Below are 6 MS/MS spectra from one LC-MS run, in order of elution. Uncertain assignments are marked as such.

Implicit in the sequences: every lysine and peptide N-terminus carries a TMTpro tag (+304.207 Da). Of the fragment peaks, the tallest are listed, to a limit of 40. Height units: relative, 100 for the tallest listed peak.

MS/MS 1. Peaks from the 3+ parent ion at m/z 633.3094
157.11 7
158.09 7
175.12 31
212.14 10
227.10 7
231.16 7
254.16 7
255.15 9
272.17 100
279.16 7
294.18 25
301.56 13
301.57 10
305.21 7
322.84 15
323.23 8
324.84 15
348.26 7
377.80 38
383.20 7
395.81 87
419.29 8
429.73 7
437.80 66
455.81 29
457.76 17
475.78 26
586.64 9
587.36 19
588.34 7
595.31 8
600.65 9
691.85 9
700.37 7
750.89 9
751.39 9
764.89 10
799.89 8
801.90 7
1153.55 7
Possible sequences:
1. RGS[Phospho]PEEATEREPR - very strong
What each peak is:
157.11 7 y(1)-18
158.09 7 y(1)-17
175.12 31 y(1)
212.14 10 ?
227.10 7 ?
231.16 7 b(1)(2+)
254.16 7 y(2)-18
255.15 9 y(2)-17
272.17 100 y(2)
279.16 7 y(4)(2+)
294.18 25 b(3)-98(2+)
301.56 13 ?
301.57 10 ?
305.21 7 tag ion
322.84 15 ?
323.23 8 ?
324.84 15 ?
348.26 7 ?
377.80 38 ?
383.20 7 y(3)-18
395.81 87 ?
419.29 8 ?
429.73 7 y(7)(2+)
437.80 66 ?
455.81 29 ?
457.76 17 ?
475.78 26 ?
586.64 9 ?
587.36 19 b(3)-98
588.34 7 ?
595.31 8 ?
600.65 9 prec-98(3+)
691.85 9 ?
700.37 7 b(10)-98(2+)
750.89 9 ?
751.39 9 ?
764.89 10 b(11)-98(2+)
799.89 8 ?
801.90 7 ?
1153.55 7 ?

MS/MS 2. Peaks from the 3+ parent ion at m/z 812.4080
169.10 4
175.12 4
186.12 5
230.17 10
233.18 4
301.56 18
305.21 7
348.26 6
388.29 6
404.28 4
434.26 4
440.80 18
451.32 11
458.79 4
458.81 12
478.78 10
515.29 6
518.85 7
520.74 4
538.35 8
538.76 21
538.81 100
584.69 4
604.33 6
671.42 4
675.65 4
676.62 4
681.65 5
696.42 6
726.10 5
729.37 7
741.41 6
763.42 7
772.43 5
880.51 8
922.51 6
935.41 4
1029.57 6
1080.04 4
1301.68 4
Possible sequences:
1. VQRPEDASGGSS[Phospho]PSGTSK - moderate
2. VQRPEDASGGS[Phospho]SPSGTSK - very weak
What each peak is (top candidate):
169.10 4 ?
175.12 4 ?
186.12 5 ?
230.17 10 ?
233.18 4 ?
301.56 18 ?
305.21 7 tag ion
348.26 6 ?
388.29 6 ?
404.28 4 b(1)
434.26 4 ?
440.80 18 ?
451.32 11 y(1)
458.79 4 ?
458.81 12 ?
478.78 10 ?
515.29 6 b(6)(2+)
518.85 7 ?
520.74 4 ?
538.35 8 y(2)
538.76 21 ?
538.81 100 ?
584.69 4 ?
604.33 6 ?
671.42 4 b(3)-17
675.65 4 ?
676.62 4 ?
681.65 5 ?
696.42 6 y(4)
726.10 5 ?
729.37 7 b(12)-98(2+)
741.41 6 ?
763.42 7 ?
772.43 5 ?
880.51 8 y(6)
922.51 6 ?
935.41 4 ?
1029.57 6 b(6)
1080.04 4 ?
1301.68 4 b(10)

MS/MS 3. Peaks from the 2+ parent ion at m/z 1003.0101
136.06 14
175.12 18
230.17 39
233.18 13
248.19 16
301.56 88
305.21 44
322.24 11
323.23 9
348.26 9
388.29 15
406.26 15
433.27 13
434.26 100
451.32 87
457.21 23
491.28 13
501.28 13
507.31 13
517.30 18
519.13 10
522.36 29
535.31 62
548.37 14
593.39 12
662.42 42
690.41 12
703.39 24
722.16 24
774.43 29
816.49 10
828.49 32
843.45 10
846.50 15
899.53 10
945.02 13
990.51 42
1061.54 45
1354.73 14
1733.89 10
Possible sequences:
1. ETPAASEAPSS[Phospho]AAK - strong
2. ETPAASEAPS[Phospho]SAAK - very weak
What each peak is (top candidate):
136.06 14 ?
175.12 18 ?
230.17 39 ?
233.18 13 ?
248.19 16 ?
301.56 88 ?
305.21 44 tag ion
322.24 11 ?
323.23 9 ?
348.26 9 ?
388.29 15 ?
406.26 15 a(1)
433.27 13 ?
434.26 100 b(1)
451.32 87 y(1)
457.21 23 ?
491.28 13 ?
501.28 13 ?
507.31 13 a(2)
517.30 18 b(2)-18
519.13 10 ?
522.36 29 y(2)
535.31 62 b(2)
548.37 14 ?
593.39 12 y(3)
662.42 42 y(4)-98
690.41 12 ?
703.39 24 b(4)
722.16 24 ?
774.43 29 b(5)
816.49 10 ?
828.49 32 ?
843.45 10 b(6)-18
846.50 15 y(6)-98
899.53 10 ?
945.02 13 ?
990.51 42 b(7)
1061.54 45 b(8)
1354.73 14 ?
1733.89 10 ?

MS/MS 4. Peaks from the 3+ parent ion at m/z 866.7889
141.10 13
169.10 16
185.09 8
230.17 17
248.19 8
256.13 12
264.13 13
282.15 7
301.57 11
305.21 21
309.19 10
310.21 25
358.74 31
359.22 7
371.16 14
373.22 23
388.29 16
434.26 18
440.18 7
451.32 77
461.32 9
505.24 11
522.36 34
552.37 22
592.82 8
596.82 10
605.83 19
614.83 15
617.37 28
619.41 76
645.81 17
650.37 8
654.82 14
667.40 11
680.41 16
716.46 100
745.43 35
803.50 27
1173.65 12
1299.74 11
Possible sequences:
1. RSS[Phospho]QPSPTTVPASDSPPAK - moderate
2. RS[Phospho]SQPSPTTVPASDSPPAK - very weak
What each peak is (top candidate):
141.10 13 internal-PA-28
169.10 16 internal-PA
185.09 8 internal-PS
230.17 17 ?
248.19 8 ?
256.13 12 internal-PAS
264.13 13 internal-PSP-18
282.15 7 internal-PSP
301.57 11 ?
305.21 21 tag ion
309.19 10 b(3)-98(2+)
310.21 25 y(3)(2+)
358.74 31 y(4)(2+)
359.22 7 ?
371.16 14 internal-PASD
373.22 23 b(4)-98(2+)
388.29 16 ?
434.26 18 ?
440.18 7 ?
451.32 77 y(1)
461.32 9 b(1)
505.24 11 b(6)-18(2+)
522.36 34 y(2)
552.37 22 ?
592.82 8 ?
596.82 10 ?
605.83 19 ?
614.83 15 b(9)-98(2+)
617.37 28 b(3)-98
619.41 76 y(3)
645.81 17 ?
650.37 8 ?
654.82 14 b(9)-18(2+)
667.40 11 ?
680.41 16 ?
716.46 100 y(4)
745.43 35 b(4)-98
803.50 27 y(5)
1173.65 12 y(9)
1299.74 11 ?

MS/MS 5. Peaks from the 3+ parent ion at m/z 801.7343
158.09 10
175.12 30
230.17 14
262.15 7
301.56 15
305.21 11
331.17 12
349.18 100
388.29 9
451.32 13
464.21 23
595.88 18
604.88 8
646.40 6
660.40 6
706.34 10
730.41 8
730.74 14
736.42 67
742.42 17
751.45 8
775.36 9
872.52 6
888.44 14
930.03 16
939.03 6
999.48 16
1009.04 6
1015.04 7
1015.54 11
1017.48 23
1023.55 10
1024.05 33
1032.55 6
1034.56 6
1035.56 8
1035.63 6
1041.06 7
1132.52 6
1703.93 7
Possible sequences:
1. KIS[Phospho]RDELS[Phospho]LEDSSR - very strong
What each peak is:
158.09 10 y(1)-17
175.12 30 y(1)
230.17 14 ?
262.15 7 y(2)
301.56 15 ?
305.21 11 tag ion
331.17 12 y(3)-18
349.18 100 y(3)
388.29 9 ?
451.32 13 ?
464.21 23 y(4)
595.88 18 b(5)-98(2+)
604.88 8 ?
646.40 6 ?
660.40 6 b(6)-98(2+)
706.34 10 y(6)
730.41 8 ?
730.74 14 ?
736.42 67 ?
742.42 17 ?
751.45 8 ?
775.36 9 y(7)-98
872.52 6 ?
888.44 14 y(8)-98
930.03 16 ?
939.03 6 ?
999.48 16 ?
1009.04 6 ?
1015.04 7 ?
1015.54 11 ?
1017.48 23 y(9)-98
1023.55 10 ?
1024.05 33 ?
1032.55 6 ?
1034.56 6 ?
1035.56 8 ?
1035.63 6 ?
1041.06 7 ?
1132.52 6 y(10)-98
1703.93 7 ?

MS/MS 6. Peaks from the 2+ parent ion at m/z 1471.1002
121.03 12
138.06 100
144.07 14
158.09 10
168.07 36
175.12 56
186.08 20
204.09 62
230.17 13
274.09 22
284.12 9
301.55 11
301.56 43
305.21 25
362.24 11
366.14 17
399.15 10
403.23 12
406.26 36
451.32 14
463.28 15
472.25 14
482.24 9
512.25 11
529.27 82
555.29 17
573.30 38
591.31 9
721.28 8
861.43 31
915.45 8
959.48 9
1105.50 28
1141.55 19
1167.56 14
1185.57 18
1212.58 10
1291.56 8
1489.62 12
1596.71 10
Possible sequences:
1. TGPGEDEDGEDT[Phospho]APESALDTS[Phospho]LDR - strong
What each peak is:
121.03 12 ?
138.06 100 ?
144.07 14 ?
158.09 10 y(1)-17
168.07 36 ?
175.12 56 y(1)
186.08 20 ?
204.09 62 ?
230.17 13 ?
274.09 22 ?
284.12 9 internal-PGE
301.55 11 ?
301.56 43 ?
305.21 25 tag ion
362.24 11 ?
366.14 17 ?
399.15 10 internal-PGED
403.23 12 y(3)
406.26 36 b(1)
451.32 14 ?
463.28 15 b(2)
472.25 14 y(4)-98
482.24 9 ?
512.25 11 ?
529.27 82 ?
555.29 17 ?
573.30 38 y(5)-98
591.31 9 ?
721.28 8 ?
861.43 31 b(6)
915.45 8 ?
959.48 9 y(9)-98
1105.50 28 b(8)
1141.55 19 ?
1167.56 14 ?
1185.57 18 y(11)-98
1212.58 10 ?
1291.56 8 b(10)
1489.62 12 b(12)-98
1596.71 10 ?

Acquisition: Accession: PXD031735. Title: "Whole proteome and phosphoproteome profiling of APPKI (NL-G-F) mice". Organism(s): Mus musculus. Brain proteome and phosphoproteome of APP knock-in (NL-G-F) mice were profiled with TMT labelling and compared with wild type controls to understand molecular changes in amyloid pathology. Experimental condition: material: brain. For digestion, trypsin was used. Fragmentation: HCD; instrument: Q Exactive HF.